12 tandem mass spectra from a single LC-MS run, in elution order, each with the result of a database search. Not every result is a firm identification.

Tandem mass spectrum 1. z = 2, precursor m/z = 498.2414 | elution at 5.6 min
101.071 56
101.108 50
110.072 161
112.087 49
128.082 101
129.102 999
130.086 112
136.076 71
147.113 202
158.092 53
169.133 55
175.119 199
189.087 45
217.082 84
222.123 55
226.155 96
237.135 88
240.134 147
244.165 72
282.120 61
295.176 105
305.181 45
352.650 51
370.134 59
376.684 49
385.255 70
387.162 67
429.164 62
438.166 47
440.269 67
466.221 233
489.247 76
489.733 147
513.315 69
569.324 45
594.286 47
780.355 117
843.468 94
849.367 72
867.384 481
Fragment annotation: 147.11 = y1 | 305.18 = y3 | 594.29 = y5 | 780.36 = y7 | 867.38 = y8 | 849.37 = b8 | 129.10 = y1-H2O | 130.09 = y1-NH3 | 489.25 = y4-H2O | 101.11 = a1 | 489.73 = precursor-NH3++
Likeliest peptide: KSGESW(+15.99)SAK
Probability: 0.75

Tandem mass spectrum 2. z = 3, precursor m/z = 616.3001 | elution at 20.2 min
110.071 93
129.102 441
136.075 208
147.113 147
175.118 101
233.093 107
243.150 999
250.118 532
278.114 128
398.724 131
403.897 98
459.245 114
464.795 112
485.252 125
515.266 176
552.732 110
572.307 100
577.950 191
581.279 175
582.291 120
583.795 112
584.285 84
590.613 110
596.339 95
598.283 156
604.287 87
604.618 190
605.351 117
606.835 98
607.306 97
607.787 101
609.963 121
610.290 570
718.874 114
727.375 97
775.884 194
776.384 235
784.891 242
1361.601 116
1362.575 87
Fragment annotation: 175.12 = y1 | 243.15 = y4++ | 398.72 = y7++ | 605.35 = y10++ | 727.38 = y12++ | 485.25 = y12+++ | 784.89 = y13++ | 577.95 = y14+++ | 278.11 = b2 | 1361.60 = b11 | 596.34 = y10-H2O++ | 718.87 = y12-NH3++ | 775.88 = y13-H2O++ | 776.38 = y13-NH3++ | 250.12 = a2 | 609.96 = precursor-H2O+++ | 610.29 = precursor-NH3+++ | 136.08 = imm. Y
Likeliest peptide: NYDEDERKPVDGRPR via the M+1 peak
Probability: 0.85
Chemical formula: C76H120N26O28
From protein: Uncharacterized protein (AXG93_2584s1480, A0A176VGN8)

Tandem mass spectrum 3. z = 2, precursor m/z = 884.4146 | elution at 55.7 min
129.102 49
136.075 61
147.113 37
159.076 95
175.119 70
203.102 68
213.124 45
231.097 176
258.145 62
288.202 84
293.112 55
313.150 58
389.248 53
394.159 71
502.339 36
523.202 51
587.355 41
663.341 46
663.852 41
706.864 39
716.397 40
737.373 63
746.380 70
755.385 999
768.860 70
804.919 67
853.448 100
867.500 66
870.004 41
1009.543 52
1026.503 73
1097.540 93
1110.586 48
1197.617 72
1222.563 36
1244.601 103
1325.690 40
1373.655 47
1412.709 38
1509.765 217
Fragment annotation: 147.11 = y1 | 389.25 = y3 | 502.34 = y4 | 1026.50 = y8 | 1097.54 = y9 | 1244.60 = y10 | 1373.66 = y11 | 768.86 = y12++ | 231.10 = b2 | 394.16 = b3 | 523.20 = b4 | 129.10 = y1-H2O | 203.10 = a2 | 136.08 = imm. Y
Likeliest peptide: TEYEFAC(+57.02)NSYINKK via the M+1 peak
Probability: 0.90
Chemical formula: C78H115N19O26S
From protein: Lipoxygenase (AXG93_4776s1140, A0A176VTJ9)

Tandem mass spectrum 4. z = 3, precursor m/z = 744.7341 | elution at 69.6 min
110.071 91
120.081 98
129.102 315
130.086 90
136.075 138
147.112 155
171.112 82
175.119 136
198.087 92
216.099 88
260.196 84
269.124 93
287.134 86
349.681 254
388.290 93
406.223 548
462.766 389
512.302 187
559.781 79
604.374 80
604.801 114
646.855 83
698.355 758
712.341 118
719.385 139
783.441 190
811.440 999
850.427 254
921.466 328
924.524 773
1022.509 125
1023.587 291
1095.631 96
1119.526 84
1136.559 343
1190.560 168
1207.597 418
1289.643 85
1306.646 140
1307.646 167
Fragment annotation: 147.11 = y1 | 260.20 = y2 | 388.29 = y3 | 719.39 = y6 | 850.43 = y7 | 921.47 = y8 | 1022.51 = y9 | 1136.56 = y10 | 1207.60 = y11 | 1306.65 = y12 | 698.36 = b6 | 349.68 = b6++ | 811.44 = b7 | 406.22 = b7++ | 924.52 = b8 | 462.77 = b8++ | 1023.59 = b9 | 512.30 = b9++ | 129.10 = y1-H2O | 130.09 = y1-NH3 | 1119.53 = y10-NH3 | 559.78 = y10-H2O++ | 1190.56 = y11-NH3 | 1289.64 = y12-NH3 | 646.86 = b12-NH3++ | 783.44 = a7 | 171.11 = int VA | 198.09 = int NT-H2O | 216.10 = int NT | 269.12 = int ANT-H2O | 287.13 = int ANT | 1307.65 = y12 13C
Likeliest peptide: RIENANILVANTAMDTDKIK via the M+2 peak
Probability: 0.99
Chemical formula: C94H164N28O32S

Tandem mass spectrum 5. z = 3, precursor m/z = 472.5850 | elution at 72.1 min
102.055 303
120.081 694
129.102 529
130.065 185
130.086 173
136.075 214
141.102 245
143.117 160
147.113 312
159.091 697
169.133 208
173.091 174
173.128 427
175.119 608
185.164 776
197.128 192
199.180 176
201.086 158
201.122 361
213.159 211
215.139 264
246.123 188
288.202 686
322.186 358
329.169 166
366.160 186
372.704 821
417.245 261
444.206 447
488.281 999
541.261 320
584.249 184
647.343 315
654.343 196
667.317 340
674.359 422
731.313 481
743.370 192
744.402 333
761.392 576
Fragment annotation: 175.12 = y1 | 288.20 = y2 | 417.25 = y3 | 488.28 = y4 | 674.36 = y5 | 761.39 = y6 | 444.21 = b4 | 541.26 = b5 | 654.34 = b6 | 329.17 = y5-NH3++ | 102.06 = imm. E | 159.09 = imm. W
Likeliest peptide: KADEPLSWAEIR via the M+1 peak
Probability: 0.99
Chemical formula: C63H99N17O20
From protein: Cytochrome P450 (AXG93_3218s1160, A0A176WHS3)

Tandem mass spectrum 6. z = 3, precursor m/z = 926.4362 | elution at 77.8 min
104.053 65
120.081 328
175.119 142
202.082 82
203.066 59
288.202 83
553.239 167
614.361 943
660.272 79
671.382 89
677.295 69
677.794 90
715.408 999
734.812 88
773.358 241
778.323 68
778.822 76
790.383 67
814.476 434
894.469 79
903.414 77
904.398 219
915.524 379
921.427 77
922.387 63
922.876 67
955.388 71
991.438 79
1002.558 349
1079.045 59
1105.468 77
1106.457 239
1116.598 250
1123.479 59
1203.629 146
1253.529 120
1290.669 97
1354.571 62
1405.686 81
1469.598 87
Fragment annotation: 175.12 = y1 | 288.20 = y2 | 614.36 = y5 | 715.41 = y6 | 814.48 = y7 | 915.52 = y8 | 1002.56 = y9 | 1116.60 = y10 | 1203.63 = y11 | 1290.67 = y12 | 1405.69 = y13 | 677.30 = b6 | 790.38 = b7 | 921.43 = b8 | 1123.48 = b10 | 660.27 = b6-NH3 | 773.36 = b7-NH3 | 903.41 = b8-H2O | 904.40 = b8-NH3 | 1105.47 = b10-H2O | 1106.46 = b10-NH3 | 553.24 = b10-H2O++ | 1253.53 = b11-NH3 | 1354.57 = b12-NH3 | 677.79 = b12-NH3++ | 1469.60 = b13-NH3 | 734.81 = b13-H2O++ | 778.32 = b14-H2O++ | 778.82 = b14-NH3++ | 922.39 = b17-H2O++ | 922.88 = b17-NH3++ | 202.08 = int SN | 203.07 = int SD | 104.05 = imm. M | 120.08 = imm. F
Likeliest peptide: QPAHENLMSDFTDSSNSTVTPTQLR via the M+1 peak
Probability: 0.99
Chemical formula: C115H182N34O44S

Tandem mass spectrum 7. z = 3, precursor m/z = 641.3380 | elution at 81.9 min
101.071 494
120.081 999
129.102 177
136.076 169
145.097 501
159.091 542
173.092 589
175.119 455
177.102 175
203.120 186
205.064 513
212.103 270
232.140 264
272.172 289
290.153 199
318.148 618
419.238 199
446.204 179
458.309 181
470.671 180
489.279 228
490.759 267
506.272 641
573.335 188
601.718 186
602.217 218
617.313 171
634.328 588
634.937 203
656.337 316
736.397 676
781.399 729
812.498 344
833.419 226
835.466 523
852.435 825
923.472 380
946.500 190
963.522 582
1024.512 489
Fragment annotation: 175.12 = y1 | 272.17 = y2 | 419.24 = y3 | 506.27 = y4 | 634.33 = y5 | 781.40 = y6 | 852.44 = y7 | 923.47 = y8 | 1024.51 = y9 | 173.09 = b2 | 656.34 = b6 | 145.10 = a2 | 101.07 = imm. Q | 120.08 = imm. F
Likeliest peptide: TALNQQIQTAAFQSFPR via the M+1 peak
Probability: 0.99
Chemical formula: C85H133N25O26
From protein: Uncharacterized protein (Mp_4g13400, A0AAF6B9H9)

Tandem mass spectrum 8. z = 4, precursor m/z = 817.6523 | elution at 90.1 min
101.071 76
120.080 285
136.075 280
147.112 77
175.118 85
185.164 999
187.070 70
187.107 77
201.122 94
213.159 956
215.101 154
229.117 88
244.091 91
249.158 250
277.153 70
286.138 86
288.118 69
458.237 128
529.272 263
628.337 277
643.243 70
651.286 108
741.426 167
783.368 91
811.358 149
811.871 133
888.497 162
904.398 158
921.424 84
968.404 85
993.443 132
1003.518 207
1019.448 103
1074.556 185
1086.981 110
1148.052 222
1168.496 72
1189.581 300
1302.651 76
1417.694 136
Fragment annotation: 147.11 = y1 | 458.24 = y4 | 529.27 = y5 | 628.34 = y6 | 741.43 = y7 | 888.50 = y8 | 1003.52 = y9 | 1074.56 = y10 | 1189.58 = y11 | 1302.65 = y12 | 1417.69 = y13 | 1148.05 = y21++ | 213.16 = b2 | 811.87 = b15++ | 185.16 = a2 | 187.07 = int DA | 187.11 = int SV | 201.12 = int DL-CO | 215.10 = int VD | 229.12 = int DL | 244.09 = int QD | 286.14 = int VDA | 651.29 = int PHMAVD | 101.07 = imm. Q | 120.08 = imm. F
Likeliest peptide: VLVDAC(+57.02)QSVPHMAVDVQDLDADFLVASSHK via the M+1 peak
Probability: 0.90
Chemical formula: C141H224N38O47S2

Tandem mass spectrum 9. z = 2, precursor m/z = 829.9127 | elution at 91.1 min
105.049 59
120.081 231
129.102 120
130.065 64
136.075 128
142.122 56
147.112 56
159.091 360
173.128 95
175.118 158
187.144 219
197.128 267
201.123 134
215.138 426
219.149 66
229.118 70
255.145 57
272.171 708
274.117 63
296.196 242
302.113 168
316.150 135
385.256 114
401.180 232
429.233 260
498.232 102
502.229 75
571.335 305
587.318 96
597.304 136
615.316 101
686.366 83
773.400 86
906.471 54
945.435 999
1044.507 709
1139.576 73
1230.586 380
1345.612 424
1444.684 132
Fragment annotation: 175.12 = y1 | 272.17 = y2 | 385.26 = y3 | 571.34 = y4 | 686.37 = y5 | 773.40 = y6 | 945.44 = y8 | 1044.51 = y9 | 1230.59 = y10 | 1345.61 = y11 | 1444.68 = y12 | 215.14 = b2 | 429.23 = b4 | 615.32 = b5 | 255.15 = y2-NH3 | 197.13 = b2-H2O | 296.20 = b3-H2O | 597.30 = b5-H2O | 187.14 = a2 | 587.32 = a5 | 173.13 = int TV-CO | 201.12 = int TV | 274.12 = int DW-CO | 302.11 = int DW | 316.15 = int TVD | 401.18 = int VDW | 502.23 = int TVDW | 159.09 = imm. W
Likeliest peptide: LTVDWVDGSDWIPR
Probability: 0.99
Chemical formula: C76H111N19O23
From protein: Pectinesterase (AXG93_812s1110, A0A176W094)

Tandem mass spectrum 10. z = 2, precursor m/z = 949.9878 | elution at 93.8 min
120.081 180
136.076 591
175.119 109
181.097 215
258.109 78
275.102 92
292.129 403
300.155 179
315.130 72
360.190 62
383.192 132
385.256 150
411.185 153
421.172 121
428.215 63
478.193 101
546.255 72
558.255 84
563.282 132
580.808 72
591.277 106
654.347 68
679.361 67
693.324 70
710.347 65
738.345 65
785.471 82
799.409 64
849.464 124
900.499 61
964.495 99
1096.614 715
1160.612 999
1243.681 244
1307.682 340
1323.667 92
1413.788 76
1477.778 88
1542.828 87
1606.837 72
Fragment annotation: 175.12 = y1 | 385.26 = y3 | 679.36 = y5 | 849.46 = y7 | 964.50 = y8 | 1160.61 = y10 | 580.81 = y10++ | 1307.68 = y11 | 654.35 = y11++ | 1477.78 = y13 | 1606.84 = y14 | 292.13 = b2 | 421.17 = b3 | 478.19 = b4 | 591.28 = b5 | 738.35 = b6 | 785.47 = y7-CH4SO | 900.50 = y8-CH4SO | 1096.61 = y10-CH4SO | 1243.68 = y11-CH4SO | 1413.79 = y13-CH4SO | 1542.83 = y14-CH4SO | 275.10 = b2-NH3 | 563.28 = a5 | 710.35 = a6 | 258.11 = int QE | 300.16 = int EGL | 315.13 = int QEG | 383.19 = int PVDA | 428.22 = int QEGL | 120.08 = imm. F | 136.08 = imm. Y
Likeliest peptide: YQEGLFPVDAVFM(+15.99)PIR via the M+1 peak
Probability: 0.90
Chemical formula: C89H132N20O24S
From protein: DNA-directed RNA polymerase subunit alpha (rpoA, P06270)

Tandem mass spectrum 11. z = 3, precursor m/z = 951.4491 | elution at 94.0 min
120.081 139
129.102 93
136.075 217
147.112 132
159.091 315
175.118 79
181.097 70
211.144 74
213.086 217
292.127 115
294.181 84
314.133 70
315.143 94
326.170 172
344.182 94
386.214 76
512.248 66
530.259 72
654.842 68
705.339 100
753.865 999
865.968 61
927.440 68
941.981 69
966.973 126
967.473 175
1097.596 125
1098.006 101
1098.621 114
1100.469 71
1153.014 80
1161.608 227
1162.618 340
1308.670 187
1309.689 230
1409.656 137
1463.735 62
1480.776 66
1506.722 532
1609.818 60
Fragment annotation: 147.11 = y1 | 294.18 = y2 | 927.44 = y7 | 1409.66 = y11 | 705.34 = y11++ | 1506.72 = y12 | 753.87 = y12++ | 966.97 = y16++ | 344.18 = b3 | 530.26 = b4 | 129.10 = y1-H2O | 1153.01 = y19-NH3++ | 213.09 = b2-H2O | 326.17 = b3-H2O | 512.25 = b4-H2O | 211.14 = int LP | 314.13 = int PDT | 315.14 = int WQ | 120.08 = imm. F | 159.09 = imm. W | 967.47 = y16++ 13C
Likeliest peptide: ETLWQM(+15.99)NPDTLPPFTHDEFELFK via the M+1 peak
Probability: 0.85
Competing matches: ETLWQM(+15.99)N(+0.98)PDTLPPFTHDEFELFK (prob. 0.05)
Deamidation and a 13C precursor both add about 1 Da.
Chemical formula: C132H187N29O40S
From protein: Uncharacterized protein (AXG93_1333s1080, A0A176WRK7)

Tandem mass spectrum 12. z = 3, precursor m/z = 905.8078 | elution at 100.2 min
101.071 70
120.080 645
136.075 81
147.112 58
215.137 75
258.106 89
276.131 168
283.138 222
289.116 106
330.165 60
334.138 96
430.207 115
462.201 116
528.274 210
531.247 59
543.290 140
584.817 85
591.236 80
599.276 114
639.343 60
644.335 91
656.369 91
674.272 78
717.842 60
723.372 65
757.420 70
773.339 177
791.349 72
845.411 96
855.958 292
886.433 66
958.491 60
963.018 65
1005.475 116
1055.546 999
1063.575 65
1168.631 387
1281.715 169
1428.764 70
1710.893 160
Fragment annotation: 147.11 = y1 | 599.28 = y5 | 845.41 = y7 | 958.49 = y8 | 1055.55 = y9 | 528.27 = y9++ | 1168.63 = y10 | 584.82 = y10++ | 1281.72 = y11 | 1428.76 = y12 | 1710.89 = y15 | 855.96 = y15++ | 963.02 = y17++ | 334.14 = b3 | 462.20 = b4 | 591.24 = b5 | 791.35 = b7 | 1005.48 = b9 | 674.27 = b6-H2O | 773.34 = b7-H2O | 886.43 = b8-H2O | 215.14 = int IT | 258.11 = int QE | 276.13 = int FQ | 283.14 = int PAN | 330.17 = int ETV | 430.21 = int PANF | 543.29 = int PANFI | 656.37 = int PANFIL | 723.37 = int PLFVHE | 101.07 = imm. Q | 120.08 = imm. F
Likeliest peptide: N(+0.98)AFQETVITPANFILPLFVHEGEK
Probability: 0.98
Chemical formula: C127H191N29O37

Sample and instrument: Sample origin: Marchantia polymorpha. The sample: run type: fraction series; material: thallus with rhizoids; pooled conditions: Tak-1, Tak-2, Mpfer-1, Mpmri-1; extract: strong cation exchange fractionation; fraction: SCX fraction 8. Proteins were cut into peptides with trypsin. These are HCD spectra acquired on Q Exactive Plus.